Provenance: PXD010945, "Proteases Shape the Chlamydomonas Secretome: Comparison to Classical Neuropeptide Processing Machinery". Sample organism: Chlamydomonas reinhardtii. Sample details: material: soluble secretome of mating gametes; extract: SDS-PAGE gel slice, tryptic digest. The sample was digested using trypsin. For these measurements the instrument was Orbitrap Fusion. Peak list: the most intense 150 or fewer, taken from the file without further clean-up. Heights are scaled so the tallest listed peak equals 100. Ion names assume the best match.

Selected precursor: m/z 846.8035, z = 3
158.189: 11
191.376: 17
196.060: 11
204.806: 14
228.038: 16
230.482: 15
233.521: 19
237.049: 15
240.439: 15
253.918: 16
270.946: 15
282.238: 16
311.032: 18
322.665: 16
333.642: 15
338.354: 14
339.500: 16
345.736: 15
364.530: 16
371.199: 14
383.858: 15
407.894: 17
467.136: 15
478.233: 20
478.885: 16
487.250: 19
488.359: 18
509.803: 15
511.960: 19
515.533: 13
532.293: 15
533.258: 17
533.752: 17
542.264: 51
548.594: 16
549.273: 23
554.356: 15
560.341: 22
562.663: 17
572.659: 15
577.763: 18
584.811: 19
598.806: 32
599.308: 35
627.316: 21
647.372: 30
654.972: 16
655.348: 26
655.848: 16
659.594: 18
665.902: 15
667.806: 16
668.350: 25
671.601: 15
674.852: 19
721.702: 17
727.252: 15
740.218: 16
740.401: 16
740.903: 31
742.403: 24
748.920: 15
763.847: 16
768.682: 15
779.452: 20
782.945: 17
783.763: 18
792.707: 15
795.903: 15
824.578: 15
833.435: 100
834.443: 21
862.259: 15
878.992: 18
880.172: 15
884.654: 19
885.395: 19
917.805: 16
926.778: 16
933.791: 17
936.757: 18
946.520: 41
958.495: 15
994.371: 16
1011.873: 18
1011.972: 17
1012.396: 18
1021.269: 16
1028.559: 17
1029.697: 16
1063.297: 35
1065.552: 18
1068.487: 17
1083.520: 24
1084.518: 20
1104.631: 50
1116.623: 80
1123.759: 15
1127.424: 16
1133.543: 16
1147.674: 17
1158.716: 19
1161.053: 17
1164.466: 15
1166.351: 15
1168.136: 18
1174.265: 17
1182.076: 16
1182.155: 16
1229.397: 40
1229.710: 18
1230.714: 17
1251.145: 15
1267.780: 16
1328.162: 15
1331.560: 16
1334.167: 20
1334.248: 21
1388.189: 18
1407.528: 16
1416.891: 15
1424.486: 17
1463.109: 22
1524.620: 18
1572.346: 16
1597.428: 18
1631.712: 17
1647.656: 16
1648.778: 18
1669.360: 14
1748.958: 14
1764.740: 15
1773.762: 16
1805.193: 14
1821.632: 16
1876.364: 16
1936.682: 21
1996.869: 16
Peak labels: y9+ 833.435, y12+ 1116.623, b10++ 542.264, y10+ 946.520, b11++ 13C 599.308, b11++ 598.806, y7+ 647.372, b12++ 655.348, b6+ 668.350, b10+ 1083.520, y6+ 560.341, y9+ 13C 834.443, b9++ 478.233, b10+ 13C 1084.518, y13+ 1229.710, b10-NH3++ 533.752, b10-H2O++ 533.258, y13+ 13C 1230.714, b14++ 740.401, b12++ 13C 655.848
Leading candidate: LGHNFVGTEQLLLGLIGESTGIAAK
Estimated confidence: probable
Mods: none
Molecular formula: C114H188N30O35
Calculated monoisotopic mass: 2537.3853 Da
Mass error: +1.3 ppm
Share of listed intensity explained: 24%
Bond coverage: 11 of 24
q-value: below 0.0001
Organism: Chlamydomonas reinhardtii
Observed mass: 2537.389 Da
Residues the ladder does not order: L1-V6, G7-E9, G17-E18, T20-K25